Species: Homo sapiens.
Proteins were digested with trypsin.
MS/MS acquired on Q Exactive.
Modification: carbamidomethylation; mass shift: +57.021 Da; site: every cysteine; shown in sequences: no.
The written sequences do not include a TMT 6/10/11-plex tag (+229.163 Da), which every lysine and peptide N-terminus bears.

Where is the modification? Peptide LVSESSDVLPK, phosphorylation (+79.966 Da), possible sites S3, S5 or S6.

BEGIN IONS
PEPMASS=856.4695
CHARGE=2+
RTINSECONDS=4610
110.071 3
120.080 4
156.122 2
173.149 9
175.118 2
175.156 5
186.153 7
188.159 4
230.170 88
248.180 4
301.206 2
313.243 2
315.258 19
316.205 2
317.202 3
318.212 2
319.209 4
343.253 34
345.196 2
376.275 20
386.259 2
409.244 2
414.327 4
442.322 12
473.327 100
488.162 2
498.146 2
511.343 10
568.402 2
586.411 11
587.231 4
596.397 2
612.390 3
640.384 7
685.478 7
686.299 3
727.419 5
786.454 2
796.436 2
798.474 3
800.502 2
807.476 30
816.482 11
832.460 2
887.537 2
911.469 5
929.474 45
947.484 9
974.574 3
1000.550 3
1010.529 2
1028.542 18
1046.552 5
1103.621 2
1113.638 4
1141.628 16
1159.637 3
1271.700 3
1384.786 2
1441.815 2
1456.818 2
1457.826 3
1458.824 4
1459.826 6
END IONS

So it is S3: LVS[+79.9663]ESSDVLPK. A modification at S3 accounts for y7+ at 974.574 and y8+ at 1103.621, whereas one at S5 does not. Evidence: y6+ at 887.537, y7+ at 974.574 and y8+ at 1103.621. Fits S3. Does not fit S6.

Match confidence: confident
Labelled peaks: tag ion (230.17) | a1+ (315.26) | b1+ (343.25) | y1+ (376.28) | a2+ (414.33) | b2+ (442.32) | y2+ (473.33) | b3-H3PO4+ (511.34) | y3-H2O+ (568.40) | y3+ (586.41) | b4-H3PO4+ (640.38) | y4+ (685.48) | b5-H3PO4+ (727.42) | y5+ (800.50) | precursor-H3PO4++ (807.48) | y6+ (887.54) | b7-H3PO4+ (929.47) | y7+ (974.57) | b8-H3PO4+ (1028.54) | y8+ (1103.62) | b9-H3PO4+ (1141.63) | y10-H3PO4+ (1271.70)